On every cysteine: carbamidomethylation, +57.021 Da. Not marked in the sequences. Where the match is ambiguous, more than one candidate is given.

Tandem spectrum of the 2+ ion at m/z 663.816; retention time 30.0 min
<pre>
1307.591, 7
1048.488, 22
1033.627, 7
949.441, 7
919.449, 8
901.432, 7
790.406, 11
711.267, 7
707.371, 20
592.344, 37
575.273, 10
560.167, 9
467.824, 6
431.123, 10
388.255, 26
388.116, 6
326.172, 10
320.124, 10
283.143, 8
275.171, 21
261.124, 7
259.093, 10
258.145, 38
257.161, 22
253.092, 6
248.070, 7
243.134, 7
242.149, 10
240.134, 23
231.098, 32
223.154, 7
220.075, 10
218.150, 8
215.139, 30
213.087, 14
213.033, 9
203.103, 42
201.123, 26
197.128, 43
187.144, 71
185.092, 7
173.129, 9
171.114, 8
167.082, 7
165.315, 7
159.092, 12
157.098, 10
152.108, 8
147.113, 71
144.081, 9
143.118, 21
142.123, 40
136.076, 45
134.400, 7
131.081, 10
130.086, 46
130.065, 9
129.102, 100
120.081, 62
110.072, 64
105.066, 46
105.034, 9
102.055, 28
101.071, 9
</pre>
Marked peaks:
| m/z | ion |
|---|---|
| 147.113 | y1 |
| 275.171 | y2 |
| 388.255 | y3 |
| 592.344 | y5 |
| 707.371 | y6 |
| 215.139 | b2 |
| 129.102 | y1-H2O |
| 130.086 | y1-NH3 |
| 257.161 | y2-H2O |
| 258.145 | y2-NH3 |
| 790.406 | y7-CH4SO |
| 919.449 | y8-CH4SO |
| 1048.488 | y9-CH4SO |
| 197.128 | b2-H2O |
| 326.172 | b3-H2O |
| 187.144 | a2 |
| 320.124 | internal-DGF |
| 101.071 | imm. Q |
| 102.055 | imm. E |
| 120.081 | imm. F |
Ranking: {"ITEEM(ox)DGFLQK": 0.99}
Modifications: oxidation on M5; Elemental formula: C57H91N13O21S; Bond coverage: 6 of 10; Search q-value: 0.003; Protein match: Phosphomannomutase 2 (Pmm2, Q9Z2M7); Position in protein: 20-30; Protein's organism: Mus musculus

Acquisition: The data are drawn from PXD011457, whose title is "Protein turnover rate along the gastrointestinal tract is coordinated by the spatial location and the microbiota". Derived from Mus musculus. Recorded for this sample: fraction: SAX fraction pH 3. The enzyme used for digestion was trypsin. Fragmentation by HCD.